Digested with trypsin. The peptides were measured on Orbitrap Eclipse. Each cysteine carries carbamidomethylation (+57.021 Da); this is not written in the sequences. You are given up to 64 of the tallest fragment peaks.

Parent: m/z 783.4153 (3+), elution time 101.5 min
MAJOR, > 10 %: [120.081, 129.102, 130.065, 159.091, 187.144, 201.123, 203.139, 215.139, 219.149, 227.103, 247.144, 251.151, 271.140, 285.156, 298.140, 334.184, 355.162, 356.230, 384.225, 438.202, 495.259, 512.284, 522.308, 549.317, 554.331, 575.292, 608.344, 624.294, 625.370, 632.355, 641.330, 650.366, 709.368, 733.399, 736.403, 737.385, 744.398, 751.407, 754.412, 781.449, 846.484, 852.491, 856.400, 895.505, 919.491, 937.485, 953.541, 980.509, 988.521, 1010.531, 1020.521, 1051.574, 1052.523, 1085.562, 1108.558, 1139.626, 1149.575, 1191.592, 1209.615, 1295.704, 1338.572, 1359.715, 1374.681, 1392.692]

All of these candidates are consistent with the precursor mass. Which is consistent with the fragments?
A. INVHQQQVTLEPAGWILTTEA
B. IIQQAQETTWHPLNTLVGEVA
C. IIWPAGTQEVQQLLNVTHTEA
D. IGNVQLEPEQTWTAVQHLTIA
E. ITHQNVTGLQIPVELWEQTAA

D

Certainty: 0.99
Ion assignments: W immonium = 159.091; b7 = 754.412; b7-NH3 = 737.385; y9 = 953.541; b3 = 285.156; y2 = 203.139; internal-PEQ = 355.162; y8 = 852.491; b4 = 384.225; b5 = 512.284; b5-NH3 = 495.259; b6-NH3 = 608.344; a4 = 356.230; b11 = 1209.615; b6 = 625.370; b10 = 1108.558; b9 = 980.509; y5 = 554.331; b11-H2O = 1191.592; y10 = 1139.626; internal-GNV = 271.140; b7-H2O = 736.403; y7 = 781.449